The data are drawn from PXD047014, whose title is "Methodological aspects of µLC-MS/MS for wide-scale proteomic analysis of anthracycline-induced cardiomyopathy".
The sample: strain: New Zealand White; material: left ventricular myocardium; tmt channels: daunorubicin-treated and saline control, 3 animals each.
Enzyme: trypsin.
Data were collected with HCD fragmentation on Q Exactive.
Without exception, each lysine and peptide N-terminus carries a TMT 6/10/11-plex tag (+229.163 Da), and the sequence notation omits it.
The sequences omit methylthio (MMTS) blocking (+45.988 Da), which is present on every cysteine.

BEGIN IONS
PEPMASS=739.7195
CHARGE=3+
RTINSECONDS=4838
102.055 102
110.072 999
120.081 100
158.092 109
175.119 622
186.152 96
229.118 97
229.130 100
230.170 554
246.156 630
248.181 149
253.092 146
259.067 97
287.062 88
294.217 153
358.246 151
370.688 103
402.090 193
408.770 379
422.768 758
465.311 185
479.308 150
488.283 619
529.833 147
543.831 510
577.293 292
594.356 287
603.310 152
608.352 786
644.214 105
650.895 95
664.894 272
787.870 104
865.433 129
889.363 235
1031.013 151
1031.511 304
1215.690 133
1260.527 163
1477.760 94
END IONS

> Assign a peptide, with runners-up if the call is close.
KQELEEICHDLEAR - near certain, 99%

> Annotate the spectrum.
175.12 is y1 | 246.16 is y2 | 488.28 is y4 | 603.31 is y5 | 370.69 is y6^2+ | 889.36 is y7 | 1260.53 is y10 | 294.22 is b1^2+ | 358.25 is b2^2+ | 422.77 is b3^2+ | 479.31 is b4^2+ | 543.83 is b5^2+ | 1215.69 is b6 | 608.35 is b6^2+ | 664.89 is b7^2+ | 865.43 is b10^2+ | 158.09 is y1-NH3 | 229.13 is y2-NH3 | 229.12 is internal DL | 253.09 is internal HD | 259.07 is internal CH-CO | 287.06 is internal CH | 402.09 is internal CHD | 102.06 is immonium E | 110.07 is immonium H | 230.17 is intact tag